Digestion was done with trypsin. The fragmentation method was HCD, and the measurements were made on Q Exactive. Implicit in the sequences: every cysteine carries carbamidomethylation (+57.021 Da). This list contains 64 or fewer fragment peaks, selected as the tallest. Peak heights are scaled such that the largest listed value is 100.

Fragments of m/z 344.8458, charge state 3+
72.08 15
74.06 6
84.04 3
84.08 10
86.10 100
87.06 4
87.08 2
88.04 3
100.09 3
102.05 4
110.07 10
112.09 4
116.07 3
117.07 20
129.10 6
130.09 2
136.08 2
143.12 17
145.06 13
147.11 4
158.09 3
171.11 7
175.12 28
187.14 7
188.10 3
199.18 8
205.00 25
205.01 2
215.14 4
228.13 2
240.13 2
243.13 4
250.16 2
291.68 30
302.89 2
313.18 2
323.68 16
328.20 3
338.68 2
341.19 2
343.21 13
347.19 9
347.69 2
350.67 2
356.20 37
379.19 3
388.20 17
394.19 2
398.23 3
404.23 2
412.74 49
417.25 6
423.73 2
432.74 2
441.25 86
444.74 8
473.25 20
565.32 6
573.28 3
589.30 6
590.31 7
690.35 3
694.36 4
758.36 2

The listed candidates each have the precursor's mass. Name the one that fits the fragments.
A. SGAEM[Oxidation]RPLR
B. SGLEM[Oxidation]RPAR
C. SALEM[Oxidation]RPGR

Answer: B
Number of matched b and y ions: 4 for A, 9 for B and 2 for C.

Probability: 0.99
Labelled peaks: y1+ 175.12 | y3+ 343.21 | y4++ 250.16 | y5++ 323.68 | y6++ 388.20 | y7++ 444.74 | y8++ 473.25 | b2+ 145.06 | b7++ 394.19 | y1-NH3+ 158.09 | y5-CH4SO++ 291.68 | y6-NH3+ 758.36 | y6-CH4SO++ 356.20 | y6-H2O++ 379.19 | y7-CH4SO++ 412.74 | y8-CH4SO++ 441.25 | b3-H2O+ 240.13 | a2+ 117.07 | immonium E-H2O 84.04 | immonium L/I 86.10 | immonium E 102.05 | immonium R-NH3 112.09